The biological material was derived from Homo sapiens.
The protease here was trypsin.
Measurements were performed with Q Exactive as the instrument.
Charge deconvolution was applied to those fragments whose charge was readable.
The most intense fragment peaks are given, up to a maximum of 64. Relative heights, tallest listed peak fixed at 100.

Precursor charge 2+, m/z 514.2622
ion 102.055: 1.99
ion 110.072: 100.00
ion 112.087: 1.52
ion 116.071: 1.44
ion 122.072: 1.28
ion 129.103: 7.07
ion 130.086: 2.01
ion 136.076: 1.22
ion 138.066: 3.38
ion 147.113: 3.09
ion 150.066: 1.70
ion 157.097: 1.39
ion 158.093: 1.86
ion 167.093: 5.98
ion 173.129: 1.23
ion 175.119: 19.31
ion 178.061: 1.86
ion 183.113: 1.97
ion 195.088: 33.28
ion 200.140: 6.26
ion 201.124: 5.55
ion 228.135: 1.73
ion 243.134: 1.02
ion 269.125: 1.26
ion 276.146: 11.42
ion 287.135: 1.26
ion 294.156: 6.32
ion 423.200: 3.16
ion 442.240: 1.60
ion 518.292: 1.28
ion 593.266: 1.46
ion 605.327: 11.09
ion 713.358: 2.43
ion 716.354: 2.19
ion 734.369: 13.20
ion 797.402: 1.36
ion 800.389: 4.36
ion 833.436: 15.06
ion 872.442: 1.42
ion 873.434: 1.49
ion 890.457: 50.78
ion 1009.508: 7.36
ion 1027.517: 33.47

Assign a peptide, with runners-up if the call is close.
HGVESTLER (0.99)

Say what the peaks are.
immonium H 110.072, y8 890.457, p 1027.517, b2 195.088, y1 175.119, y7 833.436, y6 734.369, b3-H2O 276.146, y5 605.327, internal GV-CO 129.103, b3 294.156, a2 167.093, b4 423.200, y6-H2O 716.354, immonium E 102.055, y1-NH3 158.093, immonium R-NH3 112.087, y8-NH3 873.434, b6-H2O 593.266, y8-H2O 872.442, internal GV 157.097, y4 518.292, y2-NH3 287.135, internal LE 243.134

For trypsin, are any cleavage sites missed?
None present.

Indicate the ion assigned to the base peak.
Ion immonium H is the peak at m/z 110.072: the immonium ion of histidine.

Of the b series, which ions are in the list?
b2, b3 and b4.

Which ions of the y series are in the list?
y1, y4, y5, y6, y7 and y8.